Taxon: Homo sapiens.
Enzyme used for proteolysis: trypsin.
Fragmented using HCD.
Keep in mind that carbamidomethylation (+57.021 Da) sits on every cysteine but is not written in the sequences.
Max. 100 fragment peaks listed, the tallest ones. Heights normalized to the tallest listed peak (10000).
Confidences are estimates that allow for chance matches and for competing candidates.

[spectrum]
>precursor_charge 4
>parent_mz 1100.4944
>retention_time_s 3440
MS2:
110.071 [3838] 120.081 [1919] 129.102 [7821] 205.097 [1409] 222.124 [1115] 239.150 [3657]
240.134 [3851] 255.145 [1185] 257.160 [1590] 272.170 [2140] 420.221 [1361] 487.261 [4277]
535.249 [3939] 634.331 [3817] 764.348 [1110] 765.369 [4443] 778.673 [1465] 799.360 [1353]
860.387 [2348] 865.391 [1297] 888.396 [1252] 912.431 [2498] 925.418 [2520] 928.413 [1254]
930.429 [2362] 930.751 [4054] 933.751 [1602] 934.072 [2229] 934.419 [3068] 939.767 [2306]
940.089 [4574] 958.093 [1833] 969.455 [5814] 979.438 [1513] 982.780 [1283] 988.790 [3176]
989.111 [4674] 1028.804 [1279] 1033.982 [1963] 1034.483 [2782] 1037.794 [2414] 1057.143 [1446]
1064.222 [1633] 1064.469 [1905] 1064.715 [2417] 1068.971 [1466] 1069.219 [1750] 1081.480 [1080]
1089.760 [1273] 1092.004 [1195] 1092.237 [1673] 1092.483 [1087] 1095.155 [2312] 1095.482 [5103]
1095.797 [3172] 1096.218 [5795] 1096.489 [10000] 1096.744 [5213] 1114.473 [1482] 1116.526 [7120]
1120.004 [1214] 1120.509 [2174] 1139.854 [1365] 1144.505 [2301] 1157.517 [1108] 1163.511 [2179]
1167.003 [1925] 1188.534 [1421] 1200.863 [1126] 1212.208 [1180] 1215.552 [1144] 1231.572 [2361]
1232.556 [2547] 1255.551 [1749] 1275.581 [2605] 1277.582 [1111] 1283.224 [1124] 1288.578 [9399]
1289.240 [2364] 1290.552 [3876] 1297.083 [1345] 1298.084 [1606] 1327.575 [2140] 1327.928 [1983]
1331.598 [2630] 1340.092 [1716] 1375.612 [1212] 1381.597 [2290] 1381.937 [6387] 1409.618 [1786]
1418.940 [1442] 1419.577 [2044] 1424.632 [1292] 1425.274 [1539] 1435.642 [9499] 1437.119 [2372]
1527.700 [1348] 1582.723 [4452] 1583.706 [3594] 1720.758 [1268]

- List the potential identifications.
  - KQYDTYGEEGLKDGHQSSHGDIFSHFFGDFGFMFGGTPR: 99%

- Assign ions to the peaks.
  272.170: y2; 487.261: y5; 634.331: y6; 765.369: y7; 912.431: y8; 969.455: y9; 1116.526: y10; 1231.572: y11; 1288.578: y12; 1435.642: y13; 1582.723: y14; 860.387: y15²⁺; 1033.982: y18²⁺; 1120.004: y20²⁺; 1188.534: y21²⁺; 1275.581: y23²⁺; 958.093: y26³⁺; 1200.863: y33³⁺; 1381.597: y37³⁺; 257.160: b2; 420.221: b3; 535.249: b4; 799.360: b6; 1114.473: b9; 1527.700: b13; 764.348: b13²⁺; 925.418: b16²⁺; 1167.003: b21²⁺; 1297.083: b23²⁺; 939.767: b25³⁺; 988.790: b26³⁺; 1037.794: b27³⁺; 1095.155: b29³⁺; 1212.208: b32³⁺; 255.145: y2-NH3; 239.150: b2-H2O; 240.134: b2-NH3; 120.081: b2-H2O²⁺; 1331.598: b24-H2O²⁺; 1096.218: precursor-NH3⁴⁺; 205.097: internal FG; 110.071: Imm-H; 1034.483: y18²⁺ isotope; 1095.482: b29³⁺ isotope; 1120.509: y20²⁺ isotope; 1381.937: y37³⁺ isotope

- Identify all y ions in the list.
  y2, y5, y6, y7, y8, y9, y10, y11, y12, y13, y14, y15, y18, y20, y21, y23, y26, y33 and y37.